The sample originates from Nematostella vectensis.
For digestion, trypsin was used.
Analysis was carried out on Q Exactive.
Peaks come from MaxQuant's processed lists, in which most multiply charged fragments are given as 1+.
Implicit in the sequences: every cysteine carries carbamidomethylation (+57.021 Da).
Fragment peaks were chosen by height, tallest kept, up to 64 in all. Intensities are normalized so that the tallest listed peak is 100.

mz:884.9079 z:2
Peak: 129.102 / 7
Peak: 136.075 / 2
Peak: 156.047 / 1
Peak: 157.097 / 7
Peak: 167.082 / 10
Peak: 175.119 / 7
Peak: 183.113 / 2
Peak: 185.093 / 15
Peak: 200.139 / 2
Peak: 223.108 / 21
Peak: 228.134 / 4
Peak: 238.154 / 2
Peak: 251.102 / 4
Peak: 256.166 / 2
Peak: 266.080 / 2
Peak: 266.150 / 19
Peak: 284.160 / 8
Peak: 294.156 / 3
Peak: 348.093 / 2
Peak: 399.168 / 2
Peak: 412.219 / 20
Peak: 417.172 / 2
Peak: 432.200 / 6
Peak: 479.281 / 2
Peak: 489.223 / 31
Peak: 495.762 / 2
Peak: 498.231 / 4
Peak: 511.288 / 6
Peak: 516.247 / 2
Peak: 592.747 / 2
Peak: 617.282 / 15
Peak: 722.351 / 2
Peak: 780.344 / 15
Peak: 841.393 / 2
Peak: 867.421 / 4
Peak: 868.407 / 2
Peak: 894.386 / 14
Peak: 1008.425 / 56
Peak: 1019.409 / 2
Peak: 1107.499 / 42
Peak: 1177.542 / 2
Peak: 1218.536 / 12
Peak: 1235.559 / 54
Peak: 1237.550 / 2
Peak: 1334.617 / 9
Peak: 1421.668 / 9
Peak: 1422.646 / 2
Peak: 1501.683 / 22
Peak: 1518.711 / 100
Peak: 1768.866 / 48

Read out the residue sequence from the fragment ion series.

Precursor (2+) at m/z 884.9079: neutral mass 1767.801 Da.

We read the y series from the C-terminus, starting from water plus a proton (19.018):
y1 175.119: +156.101 = R
y3 432.200: +257.081 = a gap that may be C(+57.02) + P (this step gives no order)
y4 489.223: +57.023 = G
y5 617.282: +128.059 = Q
y6 780.344: +163.062 = Y
y7 894.386: +114.042 = N
y8 1008.425: +114.039 = N
y9 1107.499: +99.074 = V
y10 1235.559: +128.060 = Q
y11 1334.617: +99.058 = V
y12 1421.668: +87.051 = S
y13 1518.711: +97.043 = P
From the final y ion to the full peptide (MH+): 250.10 = a gap that may be S + Y (this step gives no order)

From these steps alone: {250.10}PSVQVNNYQG{257.081}R.

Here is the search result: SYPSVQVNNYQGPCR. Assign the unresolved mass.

Gap 250.10 -> SY (250.095)
Gap 257.081 -> PC[Carbamidomethyl] (257.083)
The peptide's calculated mass is 1767.800 Da.

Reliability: confident, 99%
Fragment matches: 1518.711 y13, 1008.425 y8, 1235.559 y10, 1107.499 y9, 489.223 y4, 1501.683 y13-NH3, 223.108 a2, 412.219 int PSVQ, 266.150 int PSV-H2O, 185.093 int PS, 617.282 y5, 780.344 y6, 894.386 y7, 1218.536 y10-NH3, 167.082 int PS-H2O, 1334.617 y11, 1421.668 y12, 284.160 int PSV, 175.119 y1, 157.097 int PS-CO, 511.288 int PSVQV, 432.200 y3, 228.134 int VQ, 251.102 b2, 516.247 b5-H2O, 841.393 y14++, 417.172 b4-H2O, 136.075 immonium Y, 200.139 int VQ-CO